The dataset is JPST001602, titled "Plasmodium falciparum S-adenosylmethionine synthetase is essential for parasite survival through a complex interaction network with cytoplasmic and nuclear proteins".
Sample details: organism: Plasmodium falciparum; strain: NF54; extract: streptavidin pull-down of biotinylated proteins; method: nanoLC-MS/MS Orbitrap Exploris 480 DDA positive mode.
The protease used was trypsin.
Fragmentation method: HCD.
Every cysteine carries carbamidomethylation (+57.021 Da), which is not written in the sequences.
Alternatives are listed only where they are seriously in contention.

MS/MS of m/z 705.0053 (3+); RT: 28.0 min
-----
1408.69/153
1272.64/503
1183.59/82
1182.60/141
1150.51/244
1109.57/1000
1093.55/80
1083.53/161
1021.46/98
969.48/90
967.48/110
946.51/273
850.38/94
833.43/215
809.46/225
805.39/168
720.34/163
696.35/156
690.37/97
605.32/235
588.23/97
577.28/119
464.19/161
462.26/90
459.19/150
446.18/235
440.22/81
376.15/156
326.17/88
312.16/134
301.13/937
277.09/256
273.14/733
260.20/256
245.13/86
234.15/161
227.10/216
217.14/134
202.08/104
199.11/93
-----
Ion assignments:
m/z 234.15: y2
m/z 462.26: y4
m/z 809.46: y7
m/z 969.48: y8
m/z 1083.53: y9
m/z 1182.60: y10
m/z 1408.69: y12
m/z 696.35: y12-NH3++
m/z 312.16: b3-H2O
m/z 459.19: b4-H2O
m/z 588.23: b5-H2O
Best hit: ESIM(ox)EVPEVNCPHIDISK
Reliability: 90%
Chemical formula: C89H145N23O32S2
Theoretical neutral mass: 2111.9867 Da
Precursor error: +3.5 ppm
Measured neutral mass: 2111.994 Da
Probable co-eluting peptide: HYYLLDSEELK (2+), giving y2 260.20, b2 301.13, b3 464.19, b4 577.28, y5 605.32, y6 720.34, b6 805.39, y7 833.43, y8 946.51, b8 1021.46, y9 1109.57, b9 1150.51, y10 1272.64